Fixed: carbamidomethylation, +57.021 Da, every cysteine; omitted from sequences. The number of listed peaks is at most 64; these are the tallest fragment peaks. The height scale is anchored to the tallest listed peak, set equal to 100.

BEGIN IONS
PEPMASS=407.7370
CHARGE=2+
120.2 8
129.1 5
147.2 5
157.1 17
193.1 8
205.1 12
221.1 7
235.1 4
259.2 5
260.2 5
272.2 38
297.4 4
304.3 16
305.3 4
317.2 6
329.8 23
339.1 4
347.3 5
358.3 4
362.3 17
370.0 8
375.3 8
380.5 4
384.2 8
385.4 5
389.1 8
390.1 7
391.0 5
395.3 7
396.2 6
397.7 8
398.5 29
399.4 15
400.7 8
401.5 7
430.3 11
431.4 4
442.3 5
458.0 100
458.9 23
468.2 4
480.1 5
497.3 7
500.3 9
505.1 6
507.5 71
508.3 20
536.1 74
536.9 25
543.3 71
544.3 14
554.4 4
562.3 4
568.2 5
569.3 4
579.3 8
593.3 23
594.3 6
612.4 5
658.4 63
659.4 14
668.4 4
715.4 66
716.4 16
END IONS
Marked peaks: 147.2 is y1, 260.2 is y2, 347.3 is y3, 543.3 is y5, 658.4 is y6, 329.8 is y6 2+, 715.4 is y7, 157.1 is b2, 468.2 is b5, 668.4 is b7, 272.2 is b3 or y5 2+, 544.3 is y5 isotope, 659.4 is y6 isotope, 716.4 is y7 isotope
Top hit: VGDPVSLK [very high, 98%]
Modifications: none
Share of listed intensity explained: 35%
Backbone bonds with an ion: 6 of 7
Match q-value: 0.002
Precursor neutral mass: 813.459 Da
Residues the ladder does not order: P4-V5

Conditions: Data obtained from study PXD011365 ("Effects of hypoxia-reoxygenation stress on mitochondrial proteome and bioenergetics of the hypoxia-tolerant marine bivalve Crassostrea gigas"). Taxonomy: Magallana gigas. Sample details: material: gill mitochondria; extract: phosphoprotein-enriched mitochondrial proteins. The peptides result from digestion with trypsin. Expect fragment mass errors of up to 0.5 m/z.